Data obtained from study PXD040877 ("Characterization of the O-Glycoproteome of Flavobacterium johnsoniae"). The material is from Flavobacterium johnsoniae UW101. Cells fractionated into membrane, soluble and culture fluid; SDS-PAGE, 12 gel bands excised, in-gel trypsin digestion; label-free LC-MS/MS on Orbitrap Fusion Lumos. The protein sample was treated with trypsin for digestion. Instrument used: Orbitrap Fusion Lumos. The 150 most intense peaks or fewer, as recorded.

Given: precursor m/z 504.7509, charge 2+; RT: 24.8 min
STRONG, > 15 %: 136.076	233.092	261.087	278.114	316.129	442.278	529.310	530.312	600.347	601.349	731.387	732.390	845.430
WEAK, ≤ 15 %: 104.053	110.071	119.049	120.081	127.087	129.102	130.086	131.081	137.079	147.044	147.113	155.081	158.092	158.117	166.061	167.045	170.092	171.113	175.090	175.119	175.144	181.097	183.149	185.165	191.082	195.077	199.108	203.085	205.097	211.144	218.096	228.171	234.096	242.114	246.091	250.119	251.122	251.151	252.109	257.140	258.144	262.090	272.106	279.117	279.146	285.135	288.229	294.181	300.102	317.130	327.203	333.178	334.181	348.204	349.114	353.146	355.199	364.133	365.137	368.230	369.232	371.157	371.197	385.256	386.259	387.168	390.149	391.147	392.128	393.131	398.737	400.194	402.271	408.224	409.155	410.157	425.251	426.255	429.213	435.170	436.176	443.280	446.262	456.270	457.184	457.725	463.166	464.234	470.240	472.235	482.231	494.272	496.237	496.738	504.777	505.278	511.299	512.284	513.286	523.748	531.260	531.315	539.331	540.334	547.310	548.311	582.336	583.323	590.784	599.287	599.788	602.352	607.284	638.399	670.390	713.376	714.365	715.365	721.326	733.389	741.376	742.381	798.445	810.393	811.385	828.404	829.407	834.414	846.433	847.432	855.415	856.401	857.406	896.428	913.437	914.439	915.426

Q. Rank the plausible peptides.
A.
1) YNMASGPIR - high, 99%

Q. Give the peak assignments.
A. imm M 104.053 | internal-GP-CO 127.087 | imm Y 136.076 | imm Y iso1 137.079 | internal-GP 155.081 | y1-NH3 158.092 | internal-MA-CO 175.090 | y1 175.119 | internal-PI-CO 183.149 | internal-MA 203.085 | internal-PI 211.144 | internal-NM-CO 218.096 | internal-SGP 242.114 | internal-NM 246.091 | a2 250.119 | a2 iso1 251.122 | b2-NH3 261.087 | b2-NH3 iso1 262.090 | b2 278.114 | b2 iso1 279.117 | internal-NMA 317.130 | internal-SGPI 355.199 | y3-NH3 368.230 | y3-NH3 iso1 369.232 | y3 385.256 | y3 iso1 386.259 | b3-H2O 391.147 | b3-NH3 392.128 | b3-NH3 iso1 393.131 | b3 409.155 | b3 iso1 410.157 | y4-NH3 425.251 | y4-NH3 iso1 426.255 | y4 442.278 | y4 iso1 443.280 | b4-NH3 463.166 | parent-NH3^2 496.237 | parent-NH3^2 iso1 496.738 | y5-H2O 511.299 | y5-NH3 512.284 | y5-NH3 iso1 513.286 | y5 529.310 | y5 iso1 530.312 | y5 iso2 531.315 | y6-H2O 582.336 | y6-NH3 583.323 | y6 600.347 | y6 iso1 601.349 | y6 iso2 602.352 | y7-H2O 713.376 | y7-NH3 714.365 | y7-NH3 iso1 715.365 | y7 731.387 | y7 iso1 732.390 | y7 iso2 733.389 | y8-NH3 828.404 | y8-NH3 iso1 829.407 | y8 845.430 | y8 iso1 846.433 | y8 iso2 847.432

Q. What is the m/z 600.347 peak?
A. m/z 600.347 is assigned as y6, that is, the last 6 residues (ASGPIR), charge 1+.

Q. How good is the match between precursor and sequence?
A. +1.4 ppm, based on a calculated m/z of 504.7502.

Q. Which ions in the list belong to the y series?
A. y1, y3, y4, y5, y6, y7 and y8.

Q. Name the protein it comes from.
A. DUF1573 domain-containing protein (Fjoh_2277, A5FHL9), residues 104 to 112.